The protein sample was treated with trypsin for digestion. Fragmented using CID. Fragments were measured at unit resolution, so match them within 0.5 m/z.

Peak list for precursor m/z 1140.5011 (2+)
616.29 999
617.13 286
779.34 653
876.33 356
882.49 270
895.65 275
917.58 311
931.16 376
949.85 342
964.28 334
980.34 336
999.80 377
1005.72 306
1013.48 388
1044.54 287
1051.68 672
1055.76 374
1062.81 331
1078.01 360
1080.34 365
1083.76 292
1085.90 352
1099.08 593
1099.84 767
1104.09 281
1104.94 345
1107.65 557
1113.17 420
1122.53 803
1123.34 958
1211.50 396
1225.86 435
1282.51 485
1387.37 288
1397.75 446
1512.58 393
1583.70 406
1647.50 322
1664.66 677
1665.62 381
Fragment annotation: 616.29 (y5) | 779.34 (y6) | 1211.50 (y10) | 1282.51 (y11) | 1397.75 (y12) | 1512.58 (y13) | 1583.70 (y14) | 917.58 (y16^2+) | 1387.37 (b13) | 1664.66 (b15) | 980.34 (b9-H2O) | 617.13 (y5 M+1) | 1665.62 (b15 M+1)
Best candidate: EAVFSYADDAC(cam)SANYPLMQK, very high
PTMs: carbamidomethylation on C11
Intensity explained: 34%
Bonds covered: 9 of 19
Neutral mass: 2278.988 Da